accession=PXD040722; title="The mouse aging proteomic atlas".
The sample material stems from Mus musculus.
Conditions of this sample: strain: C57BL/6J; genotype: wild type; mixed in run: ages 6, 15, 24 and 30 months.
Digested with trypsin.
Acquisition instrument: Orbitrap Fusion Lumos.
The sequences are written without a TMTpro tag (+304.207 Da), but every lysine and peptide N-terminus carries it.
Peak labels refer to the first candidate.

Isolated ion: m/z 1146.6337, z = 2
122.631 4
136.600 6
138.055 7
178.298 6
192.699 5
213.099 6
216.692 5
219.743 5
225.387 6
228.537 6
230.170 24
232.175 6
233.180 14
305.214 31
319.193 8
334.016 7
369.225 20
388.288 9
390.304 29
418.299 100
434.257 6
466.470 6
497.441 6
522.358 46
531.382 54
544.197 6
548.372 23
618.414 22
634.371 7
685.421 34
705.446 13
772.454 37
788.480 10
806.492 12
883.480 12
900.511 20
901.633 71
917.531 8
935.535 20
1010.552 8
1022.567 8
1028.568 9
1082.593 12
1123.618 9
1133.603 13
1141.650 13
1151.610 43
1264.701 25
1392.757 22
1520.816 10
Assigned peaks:
b1: 418.299
b2: 531.382
y2: 522.358
b8: 1151.610
y4: 772.454
y3: 685.421
cleaved tag: 305.214
a1: 390.304
b9: 1264.701
b3: 618.414
b10: 1392.757
y5: 900.511
b6: 935.535
y7: 1141.650
b8-H2O: 1133.603
b4: 705.446
y5-NH3: 883.480
b5: 806.492
b11: 1520.816
b5-H2O: 788.480
a8: 1123.618
y6: 1028.568
b6-H2O: 917.531
b7: 1022.567
y6-H2O: 1010.552
Peptide: LISSTESELQQSYAK (almost certain)
Elemental formula: C88[13C]14H168N20[15N]4O34
Explained intensity: 68%
Protein match: Zinc finger ZZ-type and EF-hand domain-containing protein 1 (Zzef1, Q5SSH7)
Organism: Mus musculus
Neutral mass: 2291.253 Da